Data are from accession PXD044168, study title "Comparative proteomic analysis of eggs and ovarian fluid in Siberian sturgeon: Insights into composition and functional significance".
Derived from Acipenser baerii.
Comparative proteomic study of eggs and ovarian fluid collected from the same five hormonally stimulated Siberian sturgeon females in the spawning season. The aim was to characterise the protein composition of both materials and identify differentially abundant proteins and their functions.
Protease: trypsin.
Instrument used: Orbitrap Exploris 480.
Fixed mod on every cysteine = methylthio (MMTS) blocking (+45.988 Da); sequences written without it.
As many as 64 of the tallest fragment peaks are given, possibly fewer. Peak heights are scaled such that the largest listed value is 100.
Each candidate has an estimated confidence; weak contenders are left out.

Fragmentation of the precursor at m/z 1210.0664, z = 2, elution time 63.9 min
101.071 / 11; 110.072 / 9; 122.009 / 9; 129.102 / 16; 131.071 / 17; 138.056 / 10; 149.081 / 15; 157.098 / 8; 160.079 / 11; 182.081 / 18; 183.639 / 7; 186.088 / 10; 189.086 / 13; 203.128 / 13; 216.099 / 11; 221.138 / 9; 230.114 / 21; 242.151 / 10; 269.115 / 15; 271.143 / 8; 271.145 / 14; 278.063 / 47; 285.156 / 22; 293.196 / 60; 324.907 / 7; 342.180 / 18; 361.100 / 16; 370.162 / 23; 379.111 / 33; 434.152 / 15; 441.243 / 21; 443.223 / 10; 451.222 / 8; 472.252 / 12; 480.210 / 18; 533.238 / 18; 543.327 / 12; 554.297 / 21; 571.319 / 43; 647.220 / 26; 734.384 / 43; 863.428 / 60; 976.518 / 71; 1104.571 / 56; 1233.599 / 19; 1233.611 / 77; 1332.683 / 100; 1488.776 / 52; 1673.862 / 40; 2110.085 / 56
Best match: KTQNVYELQEVGVQGVCQTSY, 99%
Modified residues: only the fixed ones | Theoretical neutral mass: 2418.1195 Da | Error: -0.5 ppm | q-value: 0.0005 | Source protein: Vitellogenin (EOD39_12989, A0A662YPP2) | Residues whose order the peaks leave open: K1-N4, G12-V13, Q14-G15, C17-Q18
Annotated peaks:
| m/z | ion |
|---|---|
| 101.071 | Imm-Q |
| 129.102 | int VG-CO |
| 157.098 | int VG |
| 182.081 | y1 |
| 186.088 | int QG |
| 189.086 | int TS |
| 230.114 | int TQ |
| 242.151 | int LQ |
| 269.115 | y2 |
| 278.063 | int CQ |
| 285.156 | int GVQ |
| 342.180 | int QNV |
| 361.100 | int CQT-H2O |
| 370.162 | y3 |
| 379.111 | int CQT |
| 434.152 | int QGVC |
| 443.223 | int TQNV |
| 472.252 | b4 |
| 480.210 | y4-H2O |
| 543.327 | a5 |
| 554.297 | b5-NH3 |
| 571.319 | b5 |
| 647.220 | y5 |
| 734.384 | b6 |
| 863.428 | b7 |
| 976.518 | b8 |
| 1104.571 | b9 |
| 1233.611 | b10 |
| 1332.683 | b11 |
| 1488.776 | b13 |
| 1673.862 | b15 |